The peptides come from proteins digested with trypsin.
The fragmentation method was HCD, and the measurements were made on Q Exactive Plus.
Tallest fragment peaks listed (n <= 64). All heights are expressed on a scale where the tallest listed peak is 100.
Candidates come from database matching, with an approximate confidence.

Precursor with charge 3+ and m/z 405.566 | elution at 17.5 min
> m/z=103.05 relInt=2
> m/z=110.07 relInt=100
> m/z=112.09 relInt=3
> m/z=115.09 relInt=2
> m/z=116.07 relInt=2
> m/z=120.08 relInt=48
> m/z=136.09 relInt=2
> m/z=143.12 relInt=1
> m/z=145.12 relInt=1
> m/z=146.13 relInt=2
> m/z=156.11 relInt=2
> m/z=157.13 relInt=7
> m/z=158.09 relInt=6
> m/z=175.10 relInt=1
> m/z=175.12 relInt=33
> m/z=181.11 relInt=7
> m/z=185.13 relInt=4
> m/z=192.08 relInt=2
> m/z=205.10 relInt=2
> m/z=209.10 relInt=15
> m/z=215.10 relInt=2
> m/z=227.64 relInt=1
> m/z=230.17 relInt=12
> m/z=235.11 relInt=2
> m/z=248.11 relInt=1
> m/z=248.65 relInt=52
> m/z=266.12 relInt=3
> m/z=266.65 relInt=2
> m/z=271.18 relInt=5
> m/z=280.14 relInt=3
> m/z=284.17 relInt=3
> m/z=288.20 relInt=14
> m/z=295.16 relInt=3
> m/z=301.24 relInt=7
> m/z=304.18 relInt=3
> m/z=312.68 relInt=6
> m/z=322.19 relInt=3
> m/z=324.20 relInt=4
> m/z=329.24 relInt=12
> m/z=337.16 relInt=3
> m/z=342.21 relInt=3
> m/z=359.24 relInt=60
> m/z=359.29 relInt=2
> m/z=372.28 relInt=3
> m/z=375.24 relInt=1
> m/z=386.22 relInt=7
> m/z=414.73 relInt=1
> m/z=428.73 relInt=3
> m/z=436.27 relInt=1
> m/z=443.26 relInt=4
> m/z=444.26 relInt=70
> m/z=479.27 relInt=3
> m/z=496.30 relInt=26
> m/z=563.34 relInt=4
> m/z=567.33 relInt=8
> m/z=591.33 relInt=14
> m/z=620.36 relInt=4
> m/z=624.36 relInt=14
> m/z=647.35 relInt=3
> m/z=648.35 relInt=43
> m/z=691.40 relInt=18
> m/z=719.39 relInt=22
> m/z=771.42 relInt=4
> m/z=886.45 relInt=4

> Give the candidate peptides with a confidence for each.
1. [TMT6plex]-VDFGAHALR, 0.99

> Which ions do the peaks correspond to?
Imm-H at 110.07; b2 at 444.26; y3 at 359.24; y4²⁺ at 248.65; Imm-F at 120.08; b4 at 648.35; y1 at 175.12; y4 at 496.30; b5 at 719.39; a5 at 691.40; int AH at 209.10; y6 at 624.36; b3 at 591.33; y2 at 288.20; b1 at 329.24; whole tag at 230.17; y5 at 567.33; y7²⁺ at 386.22; int AH-CO at 181.11; int AL-CO at 157.13; a1 at 301.24; y6²⁺ at 312.68; y1-NH3 at 158.09; y2-NH3 at 271.18; y8 at 886.45; y7 at 771.42; a3 at 563.34; a4 at 620.36; int AL at 185.13; y5²⁺ at 284.17; y4-NH3 at 479.27; y3-NH3 at 342.21; int GAH at 266.12; Imm-R-NH3 at 112.09; int GAHA at 337.16; b6²⁺ at 428.73; int AHA at 280.14; int HAL at 322.19; int FG at 205.10

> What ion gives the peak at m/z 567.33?
m/z 567.33 = y5; the last 5 residues (AHALR), charge 1+.

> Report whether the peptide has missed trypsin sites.
Zero.

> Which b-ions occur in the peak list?
b1, b2, b3, b4, b5 and b6.

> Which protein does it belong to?
Leukotriene A(4) hydrolase (RCJMB04_17k12, Q5ZJJ6), residues 28 to 36; the same sequence is also encoded elsewhere (other genes: 1).